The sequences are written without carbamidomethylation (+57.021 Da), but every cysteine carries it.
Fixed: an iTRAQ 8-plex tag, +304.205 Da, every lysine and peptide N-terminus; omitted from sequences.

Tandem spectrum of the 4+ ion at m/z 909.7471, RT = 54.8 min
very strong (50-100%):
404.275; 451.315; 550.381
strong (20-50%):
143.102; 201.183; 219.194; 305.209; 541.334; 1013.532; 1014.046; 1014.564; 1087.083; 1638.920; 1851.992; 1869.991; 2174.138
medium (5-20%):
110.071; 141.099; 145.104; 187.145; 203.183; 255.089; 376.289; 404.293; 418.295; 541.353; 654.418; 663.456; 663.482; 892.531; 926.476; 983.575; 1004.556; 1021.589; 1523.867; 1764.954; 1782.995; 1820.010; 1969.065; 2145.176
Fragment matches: [(451.315, "y(1)+"), (550.381, "y(2)+"), (663.482, "y(3)+"), (892.531, "y(5)+"), (1021.589, "y(6)+"), (404.275, "b(1)+"), (541.334, "b(2)+"), (654.418, "b(3)+"), (983.575, "b(6)+"), (1523.867, "b(11)+"), (1638.920, "b(12)+"), (1782.995, "b(14)+"), (1869.991, "b(15)+"), (1969.065, "b(16)+"), (1013.532, "b(17)++"), (1087.083, "b(18)++"), (1004.556, "y(6)-NH3+"), (1764.954, "b(14)-H2O+"), (1851.992, "b(15)-H2O+"), (926.476, "b(15)-H2O++"), (376.289, "a(1)+"), (110.071, "immonium H"), (305.209, "tag ion")]
Possible sequences:
- VHILTDGRDVLDGSSVGFVETLENDLVK - confident, 99%
PTMs: only the fixed ones; Elemental formula: C146[13C]14H263N41[15N]2O52; Precursor mass error: -2.1 ppm; Explained intensity: 64%

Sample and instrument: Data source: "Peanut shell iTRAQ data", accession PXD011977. Sample organism: Arachis hypogaea. Sample details: run type: fraction series; material: shell; extract: high-pH reversed-phase peptide fraction; itraq channels: mixed treatment conditions. The proteins had been digested by trypsin. Run on TripleTOF 5600.